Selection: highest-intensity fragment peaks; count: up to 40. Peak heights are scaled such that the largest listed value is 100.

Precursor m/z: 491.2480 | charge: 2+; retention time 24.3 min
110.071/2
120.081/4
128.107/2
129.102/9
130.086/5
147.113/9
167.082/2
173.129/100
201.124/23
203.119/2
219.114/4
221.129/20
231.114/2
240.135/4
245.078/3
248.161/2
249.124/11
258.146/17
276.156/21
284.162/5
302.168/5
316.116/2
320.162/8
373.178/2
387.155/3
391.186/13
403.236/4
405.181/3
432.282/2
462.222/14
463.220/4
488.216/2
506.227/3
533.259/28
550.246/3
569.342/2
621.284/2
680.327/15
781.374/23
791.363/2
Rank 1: SLTFAADEK
Certainty: 99%
Mods: none
Chemical formula: C43H68N10O16
Calculated mass: 980.4815 Da
Precursor error: -0.0 ppm
Share of listed intensity explained: 90%
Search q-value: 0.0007
Source protein: UDP-3-O-acylglucosamine N-acyltransferase (lpxD, Q8R6D9)
Location: 37-45
Organism: Fusobacterium nucleatum
Measured neutral mass: 980.481 Da
Explained peaks: 120.081 [immonium F], 129.102 [y1-H2O], 130.086 [y1-NH3], 147.113 [y1], 173.129 [a2], 201.124 [b2], 219.114 [int(FA)], 221.129 [int(TF-CO)], 231.114 [int(TF-H2O)], 245.078 [int(DE)], 249.124 [int(TF)], 258.146 [y2-H2O], 276.156 [y2], 284.162 [b3-H2O], 302.168 [b3], 316.116 [int(ADE)], 320.162 [int(TFA)], 373.178 [y3-H2O], 387.155 [int(AADE)], 391.186 [y3], 405.181 [int(FAAD)], 462.222 [y4], 533.259 [y5], 680.327 [y6], 781.374 [y7]

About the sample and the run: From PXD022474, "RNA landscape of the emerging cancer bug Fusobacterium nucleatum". Sample organism: Fusobacterium nucleatum subsp. nucleatum ATCC 23726. The sample: strain: ATCC 23726. Cleavage enzyme: trypsin. The peptide ions were fragmented by HCD; the mass spectrometer was Orbitrap Fusion.